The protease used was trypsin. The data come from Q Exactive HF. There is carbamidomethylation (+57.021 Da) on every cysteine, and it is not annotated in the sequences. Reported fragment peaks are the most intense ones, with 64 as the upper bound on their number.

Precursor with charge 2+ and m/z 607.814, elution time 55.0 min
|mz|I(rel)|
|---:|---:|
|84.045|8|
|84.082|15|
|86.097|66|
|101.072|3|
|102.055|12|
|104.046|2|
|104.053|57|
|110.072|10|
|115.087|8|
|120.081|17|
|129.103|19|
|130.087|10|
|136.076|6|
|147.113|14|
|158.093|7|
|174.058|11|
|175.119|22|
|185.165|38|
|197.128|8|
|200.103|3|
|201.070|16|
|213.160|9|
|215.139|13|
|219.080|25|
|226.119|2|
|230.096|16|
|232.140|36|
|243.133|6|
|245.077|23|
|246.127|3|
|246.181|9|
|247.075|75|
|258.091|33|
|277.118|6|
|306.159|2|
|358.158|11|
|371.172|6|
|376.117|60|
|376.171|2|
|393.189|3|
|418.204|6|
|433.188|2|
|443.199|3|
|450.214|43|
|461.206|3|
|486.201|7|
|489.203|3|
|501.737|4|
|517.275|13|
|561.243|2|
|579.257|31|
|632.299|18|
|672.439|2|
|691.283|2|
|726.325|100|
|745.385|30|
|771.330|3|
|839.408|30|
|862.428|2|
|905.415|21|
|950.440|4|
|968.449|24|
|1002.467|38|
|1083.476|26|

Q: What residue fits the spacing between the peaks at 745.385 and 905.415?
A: The interval measures 160.030 and matches cysteine (C) with carbamidomethylation, residue mass 160.031.

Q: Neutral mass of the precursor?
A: The expression (m/z − 1.00728) × 2 evaluates to 1213.613 Da.

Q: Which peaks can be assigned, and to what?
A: y1 +R 175.119 | y2 +G 232.140 | y4 +AD 418.204 | y5 +V 517.275 | y6 +D 632.299 | y7 +L 745.385 | y8 +C 905.415 | y9 +P 1002.467 | y9++ 501.737 | b2 +VI 213.160 | y1-NH3 158.093 | a2 185.165 | int IPC 371.172 | int PCLD 486.201 | immonium L/I 86.097

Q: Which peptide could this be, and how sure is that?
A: VIPCLDVADGR
Confidence: almost certain, 99%
Further peaks fit a co-eluting peptide: MDEIFEGSMR (2+, m/z 607.76): b2 247.075 | y2 306.159 | b3 376.117 | y3 393.189 | y4 450.214 | b4 489.203 | y5 579.257 | y6 726.325 | y7 839.408 | y8 968.449 | y9 1083.476